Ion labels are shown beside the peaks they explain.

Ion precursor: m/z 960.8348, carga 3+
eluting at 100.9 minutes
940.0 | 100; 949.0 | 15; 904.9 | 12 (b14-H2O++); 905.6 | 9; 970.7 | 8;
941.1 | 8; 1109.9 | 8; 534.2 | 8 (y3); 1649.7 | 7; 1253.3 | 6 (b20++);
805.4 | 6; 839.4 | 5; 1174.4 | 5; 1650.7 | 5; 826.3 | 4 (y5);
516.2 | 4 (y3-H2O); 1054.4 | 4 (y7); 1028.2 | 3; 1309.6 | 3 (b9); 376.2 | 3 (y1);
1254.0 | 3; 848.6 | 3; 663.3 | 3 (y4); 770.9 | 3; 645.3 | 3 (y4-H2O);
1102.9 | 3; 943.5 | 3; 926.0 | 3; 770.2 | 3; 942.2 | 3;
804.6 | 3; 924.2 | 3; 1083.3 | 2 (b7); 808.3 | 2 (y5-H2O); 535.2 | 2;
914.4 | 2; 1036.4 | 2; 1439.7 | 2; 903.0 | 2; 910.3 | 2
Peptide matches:
1) [+229.1629]-AVYDNQYLLETSSLLDYEGTK[+229.1629] | fairly confident
PTMs: a TMT 6/10/11-plex tag on the N-terminus and a TMT 6/10/11-plex tag on K21
Mass error: -0.7 ppm
Backbone bonds with an ion: 7 of 20
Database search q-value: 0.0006
From protein: Protocadherin 9 (Pcdh9, F8VPK8)
Position in protein: 413-433
Species: Mus musculus
Precursor neutral mass: 2879.483 Da
Order taken from the database: A1-Y7, E10-L14, L15-D16, G19-T20

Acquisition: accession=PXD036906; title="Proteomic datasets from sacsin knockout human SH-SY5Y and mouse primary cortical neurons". The sample analysed here came from Mus musculus. The digestion used trypsin. Fragmentation was done with CID. Fragment masses are of low resolution, good to about 0.5 m/z.